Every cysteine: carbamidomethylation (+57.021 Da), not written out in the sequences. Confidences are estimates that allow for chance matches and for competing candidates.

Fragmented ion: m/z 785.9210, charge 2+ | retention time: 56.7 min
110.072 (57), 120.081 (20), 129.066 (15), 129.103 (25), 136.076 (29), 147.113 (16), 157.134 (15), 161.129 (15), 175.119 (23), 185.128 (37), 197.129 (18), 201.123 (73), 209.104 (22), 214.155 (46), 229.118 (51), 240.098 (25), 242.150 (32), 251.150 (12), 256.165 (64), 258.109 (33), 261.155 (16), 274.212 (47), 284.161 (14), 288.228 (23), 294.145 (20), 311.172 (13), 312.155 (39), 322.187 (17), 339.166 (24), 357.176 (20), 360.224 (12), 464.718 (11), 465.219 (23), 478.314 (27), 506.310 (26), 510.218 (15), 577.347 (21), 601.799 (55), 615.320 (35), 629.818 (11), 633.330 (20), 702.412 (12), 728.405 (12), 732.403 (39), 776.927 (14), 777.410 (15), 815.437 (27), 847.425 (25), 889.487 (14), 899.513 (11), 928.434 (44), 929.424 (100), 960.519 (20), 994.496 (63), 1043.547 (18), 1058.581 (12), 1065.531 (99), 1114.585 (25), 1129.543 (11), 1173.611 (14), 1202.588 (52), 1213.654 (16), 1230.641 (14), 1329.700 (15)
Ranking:
* ALALHAFDVATGQTR 0.99
Precursor error: +0.7 ppm
Intensity explained: 40%
Fragment annotation:
110.072 57 Imm-H
120.081 20 Imm-F
129.066 15 ?
129.103 25 ?
136.076 29 ?
147.113 16 ?
157.134 15 a2
161.129 15 ?
175.119 23 y1
185.128 37 b2
197.129 18 ?
201.123 73 ?
209.104 22 ?
214.155 46 ?
229.118 51 ?
240.098 25 ?
242.150 32 ?
251.150 12 ?
256.165 64 b3
258.109 33 ?
261.155 16 ?
274.212 47 ?
284.161 14 ?
288.228 23 ?
294.145 20 ?
311.172 13 ?
312.155 39 ?
322.187 17 internal ALH
339.166 24 ?
357.176 20 ?
360.224 12 ?
464.718 11 ?
465.219 23 ?
478.314 27 a5
506.310 26 b5
510.218 15 ?
577.347 21 b6
601.799 55 y11(2+)
615.320 35 y6-18
629.818 11 ?
633.330 20 y6
702.412 12 ?
728.405 12 ?
732.403 39 y7
776.927 14 ?
777.410 15 prec-17(2+)
815.437 27 ?
847.425 25 y8
889.487 14 ?
899.513 11 ?
928.434 44 ?
929.424 100 ?
960.519 20 ?
994.496 63 y9
1043.547 18 ?
1058.581 12 ?
1065.531 99 y10
1114.585 25 ?
1129.543 11 ?
1173.611 14 ?
1202.588 52 y11
1213.654 16 ?
1230.641 14 ?
1329.700 15 ?

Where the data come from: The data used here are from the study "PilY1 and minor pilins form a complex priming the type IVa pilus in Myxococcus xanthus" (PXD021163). The sample was obtained from Myxococcus xanthus DK 1622. Conditions of this sample: strain: DK1622 derivative. Digestion: trypsin. Instrument = Q Exactive.